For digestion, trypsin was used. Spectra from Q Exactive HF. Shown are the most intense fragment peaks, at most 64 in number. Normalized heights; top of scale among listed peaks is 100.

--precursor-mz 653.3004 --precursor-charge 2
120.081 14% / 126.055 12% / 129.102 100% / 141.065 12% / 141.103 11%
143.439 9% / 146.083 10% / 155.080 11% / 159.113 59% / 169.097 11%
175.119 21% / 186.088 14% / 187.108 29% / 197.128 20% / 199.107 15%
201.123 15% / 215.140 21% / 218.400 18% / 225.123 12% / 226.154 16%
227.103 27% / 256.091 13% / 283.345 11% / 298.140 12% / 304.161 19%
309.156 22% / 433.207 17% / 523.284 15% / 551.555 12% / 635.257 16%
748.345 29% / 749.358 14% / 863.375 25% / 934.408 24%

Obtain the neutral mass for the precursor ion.
1304.586 Da, i.e. (m/z − 1.00728) × 2.

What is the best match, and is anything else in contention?
QGSVADLSDEER [99%]

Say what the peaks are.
{"y1": 175.119, "b2": 186.088, "b3-NH3": 256.091, "y2": 304.161, "y3": 433.207, "y5": 635.257, "y6": 748.345, "y7": 863.375, "y8": 934.408}

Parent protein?
glucan 1,3-beta-glucosidase (ALT_8732, A0AAN4PSR2, Aspergillus lentulus), residues 347 to 358.

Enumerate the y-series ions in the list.
y1, y2, y3, y5, y6, y7 and y8.